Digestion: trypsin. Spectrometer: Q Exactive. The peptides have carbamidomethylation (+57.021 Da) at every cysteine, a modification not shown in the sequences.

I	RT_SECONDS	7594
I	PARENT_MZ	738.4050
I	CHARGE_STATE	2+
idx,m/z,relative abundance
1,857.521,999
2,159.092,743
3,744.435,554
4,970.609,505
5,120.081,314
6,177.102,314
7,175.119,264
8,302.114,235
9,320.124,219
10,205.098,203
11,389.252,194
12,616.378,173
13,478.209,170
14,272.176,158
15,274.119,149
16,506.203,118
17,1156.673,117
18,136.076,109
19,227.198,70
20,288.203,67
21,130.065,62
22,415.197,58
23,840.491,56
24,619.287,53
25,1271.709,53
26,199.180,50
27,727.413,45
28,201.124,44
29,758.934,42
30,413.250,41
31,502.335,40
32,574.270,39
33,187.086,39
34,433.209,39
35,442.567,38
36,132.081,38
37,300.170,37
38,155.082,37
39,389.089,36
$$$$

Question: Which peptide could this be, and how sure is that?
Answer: GFDWLLQNLTIR
ID confidence: very strong
Not ruled out: -

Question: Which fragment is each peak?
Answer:
* 857.521 = y7
* 159.092 = imm W
* 744.435 = y6
* 970.609 = y8
* 120.081 = imm F
* 177.102 = a2
* 175.119 = y1
* 302.114 = b3-H2O
* 320.124 = b3
* 205.098 = b2
* 389.252 = y3
* 616.378 = y5
* 478.209 = a4
* 272.176 = internal WL-CO
* 506.203 = b4
* 288.203 = y2
* 415.197 = internal DWL
* 840.491 = y7-NH3
* 619.287 = b5
* 1271.709 = y10
* 727.413 = y6-NH3
* 502.335 = y4
* 187.086 = b2-H2O
* 300.170 = internal WL

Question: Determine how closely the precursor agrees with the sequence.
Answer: By calculation the m/z is 738.4039, which means an error of +1.5 ppm.